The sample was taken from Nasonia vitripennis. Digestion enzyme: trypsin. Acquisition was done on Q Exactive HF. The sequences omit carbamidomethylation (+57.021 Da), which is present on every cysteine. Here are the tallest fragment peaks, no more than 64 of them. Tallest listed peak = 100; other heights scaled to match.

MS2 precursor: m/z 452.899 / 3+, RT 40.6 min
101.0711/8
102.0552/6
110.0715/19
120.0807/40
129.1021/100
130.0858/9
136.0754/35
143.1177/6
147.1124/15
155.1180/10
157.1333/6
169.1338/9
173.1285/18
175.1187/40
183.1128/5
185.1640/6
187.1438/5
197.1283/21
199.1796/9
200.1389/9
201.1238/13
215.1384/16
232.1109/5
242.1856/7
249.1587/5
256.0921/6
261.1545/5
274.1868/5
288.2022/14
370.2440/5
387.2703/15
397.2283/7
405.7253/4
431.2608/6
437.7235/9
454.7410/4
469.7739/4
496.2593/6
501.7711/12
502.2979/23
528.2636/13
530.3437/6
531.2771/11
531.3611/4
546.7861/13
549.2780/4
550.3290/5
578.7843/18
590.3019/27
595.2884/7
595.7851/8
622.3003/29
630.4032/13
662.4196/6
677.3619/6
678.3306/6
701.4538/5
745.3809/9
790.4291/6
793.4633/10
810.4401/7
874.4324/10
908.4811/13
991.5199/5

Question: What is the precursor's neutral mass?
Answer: That works out to 1355.675 Da: (m/z − 1.00728) × 3.

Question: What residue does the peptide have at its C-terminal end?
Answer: Arginine, R.

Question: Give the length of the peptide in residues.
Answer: Length: 11 residues.

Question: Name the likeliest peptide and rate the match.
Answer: LSTM(ox)DYKDIVR
P(correct): 0.99

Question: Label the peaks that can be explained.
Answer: y1 at 175.1187, y2 at 274.1868, y3 at 387.2703, y4 at 502.2979, y5 at 630.4032, y6 at 793.4633, y6^2 at 397.2283, y7 at 908.4811, y7^2 at 454.7410, y8^2 at 528.2636, y9^2 at 578.7843, y10^2 at 622.3003, b2 at 201.1238, y3-NH3 at 370.2440, y8-CH4SO at 991.5199, y8-CH4SO^2 at 496.2593, y9-CH4SO^2 at 546.7861, y10-CH4SO^2 at 590.3019, b2-H2O at 183.1128, a2 at 173.1285, imm. Y at 136.0754

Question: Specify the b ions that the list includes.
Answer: b2.

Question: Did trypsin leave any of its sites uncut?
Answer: n = 1; after K7.

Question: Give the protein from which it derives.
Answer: Proteasome alpha-type subunits domain-containing protein (A0A7M7Q4Q0), residues 258 to 268 (shared; other genes: 3).

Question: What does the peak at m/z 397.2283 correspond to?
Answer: mz=397.2283; ion=y6^2; description=the last 6 residues (YKDIVR), charge 2+